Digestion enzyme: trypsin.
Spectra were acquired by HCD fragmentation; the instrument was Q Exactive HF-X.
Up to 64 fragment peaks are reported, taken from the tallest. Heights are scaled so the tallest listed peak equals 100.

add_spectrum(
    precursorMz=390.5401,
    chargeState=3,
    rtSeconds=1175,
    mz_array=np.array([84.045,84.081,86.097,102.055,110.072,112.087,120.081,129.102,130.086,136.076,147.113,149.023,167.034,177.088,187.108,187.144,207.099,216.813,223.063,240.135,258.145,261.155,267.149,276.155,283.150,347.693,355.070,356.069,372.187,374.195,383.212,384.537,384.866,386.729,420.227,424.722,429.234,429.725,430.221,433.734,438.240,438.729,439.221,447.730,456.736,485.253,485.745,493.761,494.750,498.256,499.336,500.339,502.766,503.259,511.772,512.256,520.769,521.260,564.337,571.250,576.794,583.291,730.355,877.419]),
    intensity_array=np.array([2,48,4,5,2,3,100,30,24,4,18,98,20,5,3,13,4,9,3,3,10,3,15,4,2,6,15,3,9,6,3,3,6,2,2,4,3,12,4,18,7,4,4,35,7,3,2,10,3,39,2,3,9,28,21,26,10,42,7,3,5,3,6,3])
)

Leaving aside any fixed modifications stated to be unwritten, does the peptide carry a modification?
No.

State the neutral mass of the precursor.
1168.598 Da = 3 × (m/z − 1.00728).

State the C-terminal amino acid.
That is lysine (K).

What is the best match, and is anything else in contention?
FFSRRAEEK [0.99]

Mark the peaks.
immonium E-H2O at 84.045; immonium K-NH3 at 84.081; immonium E at 102.055; immonium R-NH3 at 112.087; immonium F at 120.081; y1-H2O at 129.102; y1-NH3 at 130.086; y1 at 147.113; y2-H2O at 258.145; a2 at 267.149; y2 at 276.155; b5^2 at 347.693; b6^2 at 383.212; prec-H2O^3 at 384.537; prec-NH3^3 at 384.866; y7-H2O^2 at 429.234; y7-NH3^2 at 429.725; y7^2 at 438.240; b7-H2O^2 at 438.729; b7-NH3^2 at 439.221; b7^2 at 447.730; y8-H2O^2 at 502.766; y8^2 at 511.772; b8^2 at 512.256

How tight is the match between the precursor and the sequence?
Theoretical m/z = 390.5402, thus error = -0.4 ppm.